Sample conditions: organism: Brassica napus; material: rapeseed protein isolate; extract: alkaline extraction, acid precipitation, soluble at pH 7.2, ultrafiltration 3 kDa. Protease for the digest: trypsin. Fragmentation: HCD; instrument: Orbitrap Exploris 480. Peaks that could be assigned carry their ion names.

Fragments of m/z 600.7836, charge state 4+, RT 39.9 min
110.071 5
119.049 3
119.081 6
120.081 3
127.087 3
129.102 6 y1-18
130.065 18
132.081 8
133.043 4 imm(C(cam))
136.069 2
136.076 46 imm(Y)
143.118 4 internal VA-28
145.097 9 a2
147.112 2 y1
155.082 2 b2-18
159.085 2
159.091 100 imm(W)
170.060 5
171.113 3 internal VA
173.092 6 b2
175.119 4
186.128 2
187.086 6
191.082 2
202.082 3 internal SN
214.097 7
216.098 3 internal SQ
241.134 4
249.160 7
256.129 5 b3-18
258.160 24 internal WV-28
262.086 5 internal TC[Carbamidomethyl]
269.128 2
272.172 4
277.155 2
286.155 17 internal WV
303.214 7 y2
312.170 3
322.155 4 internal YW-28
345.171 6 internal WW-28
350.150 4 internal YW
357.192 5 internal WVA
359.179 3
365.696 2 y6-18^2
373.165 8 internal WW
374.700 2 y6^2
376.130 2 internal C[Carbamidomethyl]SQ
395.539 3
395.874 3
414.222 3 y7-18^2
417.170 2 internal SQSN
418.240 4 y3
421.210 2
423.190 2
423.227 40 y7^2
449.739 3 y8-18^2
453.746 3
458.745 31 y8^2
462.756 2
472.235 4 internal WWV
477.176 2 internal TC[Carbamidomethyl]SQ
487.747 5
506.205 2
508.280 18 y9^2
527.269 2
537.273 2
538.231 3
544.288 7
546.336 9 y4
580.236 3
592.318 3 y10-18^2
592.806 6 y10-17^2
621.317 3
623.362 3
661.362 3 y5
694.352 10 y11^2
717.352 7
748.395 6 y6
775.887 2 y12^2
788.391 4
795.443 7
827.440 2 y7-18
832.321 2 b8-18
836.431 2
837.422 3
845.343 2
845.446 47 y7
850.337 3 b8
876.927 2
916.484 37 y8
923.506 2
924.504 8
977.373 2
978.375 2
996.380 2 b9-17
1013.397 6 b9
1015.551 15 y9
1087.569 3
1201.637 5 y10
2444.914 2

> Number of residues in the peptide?
Residues: 20.

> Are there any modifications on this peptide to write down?
Yes, as follows: carbamidomethylation on C4.

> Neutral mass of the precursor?
Multiplying (m/z − 1.00728) by 4 gives a neutral mass of 2399.105 Da.

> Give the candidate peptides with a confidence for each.
ATTC[Carbamidomethyl]SQSNYWWVAPSDKDRK - 0.99

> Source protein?
(rape) hypothetical protein (DARMORV10_A09P17870.1, A0A816NWJ7, Brassica napus), residues 104 to 123 (shared; other genes: 1).

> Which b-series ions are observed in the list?
b2, b8 and b9.

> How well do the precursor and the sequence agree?
Expected m/z 600.7814; deviation +3.7 ppm.